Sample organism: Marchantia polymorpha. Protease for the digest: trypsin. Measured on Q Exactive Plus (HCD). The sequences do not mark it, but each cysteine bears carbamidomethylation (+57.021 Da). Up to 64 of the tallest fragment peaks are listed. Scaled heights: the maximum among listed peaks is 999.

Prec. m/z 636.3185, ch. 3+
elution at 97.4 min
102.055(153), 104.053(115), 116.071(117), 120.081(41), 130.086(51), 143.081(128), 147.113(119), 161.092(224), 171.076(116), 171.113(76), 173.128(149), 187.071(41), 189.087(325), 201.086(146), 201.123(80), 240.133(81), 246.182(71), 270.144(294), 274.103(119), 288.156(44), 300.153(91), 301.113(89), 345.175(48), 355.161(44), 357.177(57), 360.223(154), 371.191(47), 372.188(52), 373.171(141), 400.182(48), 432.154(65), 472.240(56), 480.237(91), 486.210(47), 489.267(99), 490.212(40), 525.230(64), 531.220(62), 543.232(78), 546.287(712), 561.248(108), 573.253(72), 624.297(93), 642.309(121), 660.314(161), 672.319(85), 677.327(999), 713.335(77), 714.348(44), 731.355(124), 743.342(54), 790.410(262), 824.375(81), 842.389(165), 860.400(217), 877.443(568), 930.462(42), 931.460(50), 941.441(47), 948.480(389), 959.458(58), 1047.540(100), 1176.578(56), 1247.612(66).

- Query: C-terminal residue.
  Lysine, symbol K.

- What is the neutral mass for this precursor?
  1905.934 Da, i.e. (m/z − 1.00728) × 3.

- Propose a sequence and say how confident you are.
  STVSDAVAEVASIMGENVK [very strong]

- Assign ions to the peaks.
  147.113,y1
246.182,y2
360.223,y3
489.267,y4
546.287,y5
677.327,y6
790.410,y7
877.443,y8
948.480,y9
1047.540,y10
1176.578,y11
1247.612,y12
189.087,b2
288.156,b3
490.212,b5
561.248,b6
660.314,b7
731.355,b8
860.400,b9
959.458,b10
130.086,y1-NH3
472.240,y4-NH3
930.462,y9-H2O
931.460,y9-NH3
171.076,b2-H2O
270.144,b3-H2O
357.177,b4-H2O
543.232,b6-H2O
642.309,b7-H2O
713.335,b8-H2O
842.389,b9-H2O
161.092,a2
171.113,AV internal
173.128,TV-CO internal
187.071,DA internal
201.086,AE internal
201.123,TV internal
274.103,SDA internal
300.153,VAE internal
301.113,GEN internal
371.191,AVAE internal
373.171,VSDA internal
400.182,GENV internal
432.154,MGEN internal
102.055,imm. E
104.053,imm. M

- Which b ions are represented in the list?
  b2, b3, b5, b6, b7, b8, b9 and b10.

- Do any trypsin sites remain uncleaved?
  No, none.